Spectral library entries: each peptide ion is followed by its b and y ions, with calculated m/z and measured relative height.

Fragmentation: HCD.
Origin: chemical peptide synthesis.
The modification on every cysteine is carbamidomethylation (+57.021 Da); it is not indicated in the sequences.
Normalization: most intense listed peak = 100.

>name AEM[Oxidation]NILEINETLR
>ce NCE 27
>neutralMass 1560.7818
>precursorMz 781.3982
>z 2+
m/z	Abund %	Ion
175.119	3	y1
201.087	3	b2
288.203	2	y2
348.122	7	b3
389.251	4	y3
462.165	14	b4
518.293	3	y4
575.249	19	b5
632.336	19	y5
681.358	4	y11++
688.333	4	b6
745.420	23	y6
817.376	3	b7
874.463	41	y7
930.460	1	b8
987.547	100	y8
1100.631	11	y9
1214.674	18	y10
1361.709	2	y11
END

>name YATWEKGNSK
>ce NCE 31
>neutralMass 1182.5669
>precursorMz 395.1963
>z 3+
m/z	Abund %	Ion
147.113	19	y1
234.145	15	y2
235.108	15	b2
348.188	11	y3
405.209	67	y4
424.717	56	y7++
475.241	59	y8++
510.759	33	y9++
533.304	59	y5
662.347	100	y6
848.426	48	y7
END

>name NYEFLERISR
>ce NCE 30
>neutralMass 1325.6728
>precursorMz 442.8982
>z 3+
m/z	Abund %	Ion
175.119	9	y1
262.151	2	y2
266.172	8	y4++
278.114	4	b2
330.693	11	y5++
375.235	2	y3
387.235	25	y6++
460.769	100	y7++
525.291	87	y8++
606.822	28	y9++
END

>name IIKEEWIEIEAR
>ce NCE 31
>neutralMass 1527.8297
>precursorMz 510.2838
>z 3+
m/z	Abund %	Ion
175.119	8	y1
227.175	8	b2
244.645	4	y4++
246.156	34	y2
355.270	1	b3
365.708	2	y6++
375.199	30	y3
400.221	6	b6++
456.763	2	b7++
484.313	3	b4
488.283	51	y4
613.356	7	b5
617.325	100	y5
651.838	20	y10++
708.380	6	y11++
730.409	14	y6
799.435	25	b6
912.519	3	b7
916.489	3	y7
1041.562	2	b8
1045.531	3	y8
1174.574	4	y9
END

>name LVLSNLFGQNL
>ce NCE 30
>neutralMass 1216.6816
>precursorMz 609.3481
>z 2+
m/z	Abund %	Ion
132.102	32	y1
213.160	100	b2
246.145	89	y2
326.244	19	b3
431.225	17	y4
527.319	35	b5
578.293	25	y5
640.403	45	b6
787.471	12	b7
END

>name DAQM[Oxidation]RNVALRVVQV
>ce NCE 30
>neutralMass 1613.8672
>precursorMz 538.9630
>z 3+
m/z	Abund %	Ion
118.086	30	y1
187.071	17	b2
246.145	8	y2
309.637	7	b5++
315.130	4	b3
366.658	21	b6++
416.193	30	b7++
451.711	6	b8++
577.362	5	y10++
586.304	11	b10++
600.383	8	y5
618.266	8	b5
635.838	26	b11++
650.880	16	y11++
685.372	100	b12++
713.467	35	y6
714.909	22	y12++
732.309	30	b6
749.401	96	b13++
784.504	63	y7
831.378	7	b7
883.572	3	y8
902.415	4	b8
997.615	2	y9
END